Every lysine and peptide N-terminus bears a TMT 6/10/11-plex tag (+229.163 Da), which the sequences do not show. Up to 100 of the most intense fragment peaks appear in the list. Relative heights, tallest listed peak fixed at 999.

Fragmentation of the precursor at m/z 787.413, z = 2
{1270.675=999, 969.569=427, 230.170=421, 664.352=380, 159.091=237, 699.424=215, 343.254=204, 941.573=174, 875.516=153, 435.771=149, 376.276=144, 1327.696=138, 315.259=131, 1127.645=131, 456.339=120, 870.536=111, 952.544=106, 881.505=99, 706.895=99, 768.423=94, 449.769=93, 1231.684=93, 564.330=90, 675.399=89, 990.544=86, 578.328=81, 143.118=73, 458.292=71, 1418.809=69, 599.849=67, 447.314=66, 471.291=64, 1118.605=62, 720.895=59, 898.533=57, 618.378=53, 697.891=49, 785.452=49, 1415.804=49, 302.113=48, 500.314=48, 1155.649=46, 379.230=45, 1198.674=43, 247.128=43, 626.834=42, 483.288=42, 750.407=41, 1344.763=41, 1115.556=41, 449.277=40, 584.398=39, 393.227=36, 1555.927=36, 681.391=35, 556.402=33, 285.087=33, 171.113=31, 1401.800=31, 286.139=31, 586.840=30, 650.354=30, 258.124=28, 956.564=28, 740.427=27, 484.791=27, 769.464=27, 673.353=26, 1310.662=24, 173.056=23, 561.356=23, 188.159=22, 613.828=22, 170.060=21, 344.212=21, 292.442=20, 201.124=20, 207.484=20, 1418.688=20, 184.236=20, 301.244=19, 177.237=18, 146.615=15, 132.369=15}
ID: NRPTSIAWDGLD (prob. 0.99)
Molecular formula: C66[13C]4H109N18[15N]O22 | Theoretical neutral mass: 1572.8099 Da | Explained intensity: 56% | Backbone bonds with an ion: 9 of 11 | Observed mass: 1572.811 Da | Specificity: one end was not made by the enzyme
Annotated peaks:
143.118 GL-CO internal
159.091 immonium W
171.113 GL internal
173.056 DG internal
201.124 SI internal
230.170 tag ion
247.128 y2
258.124 AW internal
286.139 y3-H2O
302.113 WD internal
344.212 b1
449.769 b6^2
483.288 b2-NH3
500.314 b2
578.328 b8^2
626.834 b9-H2O^2
664.352 b10^2
681.391 b4-NH3
720.895 b11^2
768.423 b5-NH3
785.452 b5
870.536 a6
881.505 b6-NH3
898.533 b6
941.573 a7
952.544 b7-NH3
969.569 b7
1155.649 b8
1270.675 b9
1310.662 b10-NH3
1327.696 b10

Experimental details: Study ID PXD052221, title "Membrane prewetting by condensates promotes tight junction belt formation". Sample source (organism): Canis lupus familiaris. Experimental condition: strain: MDCK-II. Proteins were digested with trypsin. Instrument: Orbitrap Fusion Lumos.